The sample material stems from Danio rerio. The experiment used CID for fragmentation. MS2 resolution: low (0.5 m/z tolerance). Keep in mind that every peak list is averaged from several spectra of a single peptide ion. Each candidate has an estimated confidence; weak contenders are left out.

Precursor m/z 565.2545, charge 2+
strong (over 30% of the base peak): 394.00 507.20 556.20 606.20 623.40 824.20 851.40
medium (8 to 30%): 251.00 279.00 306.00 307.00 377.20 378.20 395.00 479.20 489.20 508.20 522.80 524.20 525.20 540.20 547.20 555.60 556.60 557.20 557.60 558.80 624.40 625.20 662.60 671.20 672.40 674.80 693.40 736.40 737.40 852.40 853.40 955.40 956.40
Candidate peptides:
1. DYDIVM[Oxidation]AMR: 0.90
2. DYDIVMAM[Oxidation]R: 0.05
Too few site-determining ions to place the modification firmly.
Modifications: oxidation on M6 | Monoisotopic mass: 1128.4944 Da
Peak assignments (first sequence): y2 306.00, y3 377.20, y4 524.20, y5 623.40, y6 736.40, y7 851.40, b2 279.00, b3 394.00, b4 507.20, b5 606.20, b7 824.20, b8 955.40, b4-H2O 489.20, a2 251.00, a4 479.20, precursor-H2O++ 556.20, b3 13C 395.00, b4 13C 508.20, y5 13C 624.40, y6 13C 737.40, y7 13C 852.40, b8 13C 956.40